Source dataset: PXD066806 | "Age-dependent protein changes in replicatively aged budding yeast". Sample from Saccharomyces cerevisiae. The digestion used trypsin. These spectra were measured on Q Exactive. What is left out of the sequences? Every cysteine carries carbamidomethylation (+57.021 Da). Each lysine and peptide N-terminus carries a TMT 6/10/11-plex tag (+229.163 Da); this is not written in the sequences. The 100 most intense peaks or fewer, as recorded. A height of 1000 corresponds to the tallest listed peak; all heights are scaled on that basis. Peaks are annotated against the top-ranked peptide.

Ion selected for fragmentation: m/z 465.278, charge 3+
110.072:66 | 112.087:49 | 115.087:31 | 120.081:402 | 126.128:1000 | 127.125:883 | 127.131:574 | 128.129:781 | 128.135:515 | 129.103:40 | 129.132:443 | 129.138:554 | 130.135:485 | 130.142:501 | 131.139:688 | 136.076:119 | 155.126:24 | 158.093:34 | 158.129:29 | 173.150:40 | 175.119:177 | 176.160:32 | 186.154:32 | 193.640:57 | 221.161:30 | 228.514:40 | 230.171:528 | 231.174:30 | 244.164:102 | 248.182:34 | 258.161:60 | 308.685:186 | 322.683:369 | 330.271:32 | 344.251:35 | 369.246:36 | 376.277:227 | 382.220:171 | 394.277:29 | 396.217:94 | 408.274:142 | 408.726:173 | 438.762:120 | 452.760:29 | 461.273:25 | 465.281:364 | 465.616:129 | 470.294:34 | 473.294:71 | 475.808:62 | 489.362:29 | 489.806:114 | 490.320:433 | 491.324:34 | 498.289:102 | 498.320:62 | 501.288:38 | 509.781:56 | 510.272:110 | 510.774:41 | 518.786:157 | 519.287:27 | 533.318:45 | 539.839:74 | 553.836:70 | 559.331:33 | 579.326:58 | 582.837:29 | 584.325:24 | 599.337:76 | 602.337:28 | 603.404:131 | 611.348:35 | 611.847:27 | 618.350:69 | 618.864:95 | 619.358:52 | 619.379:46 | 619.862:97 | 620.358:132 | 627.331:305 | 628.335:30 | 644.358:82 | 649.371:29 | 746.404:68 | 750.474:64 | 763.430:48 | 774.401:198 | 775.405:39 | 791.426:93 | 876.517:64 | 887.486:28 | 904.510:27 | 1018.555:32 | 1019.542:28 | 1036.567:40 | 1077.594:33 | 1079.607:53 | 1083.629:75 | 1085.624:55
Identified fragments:
mz,ion
112.087,Imm-R-17
120.081,Imm-F
126.128,reporter
127.125,reporter
127.131,reporter
128.129,reporter
128.135,reporter
129.132,reporter
129.138,reporter
130.135,reporter
130.142,reporter
131.139,reporter
193.640,b1^2
230.171,tag ion
231.174,tag ion+i
258.161,b2^2
322.683,b3^2
376.277,y1
396.217,b4^2
452.760,b5^2
465.281,precursor^3
465.616,precursor^3+i
473.294,y2-17
490.320,y2
491.324,y2+i
498.289,b2-17
509.781,b6^2
603.404,y3
627.331,b3-17
628.335,b3-17+i
644.358,b3
750.474,y4
763.430,a4
774.401,b4-17
775.405,b4-17+i
791.426,b4
876.517,a5
887.486,b5-17
904.510,b5
1018.555,b6
Candidate peptides:
  REEFINK, secure, 99%
PTMs: only the fixed ones | Chemical formula: C57[13C]8H106N14[15N]2O17 | Explained intensity: 73% | Backbone bonds with an ion: 6 of 6 | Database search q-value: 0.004 | Measured neutral mass: 1392.812 Da | Specificity: one end was not made by the enzyme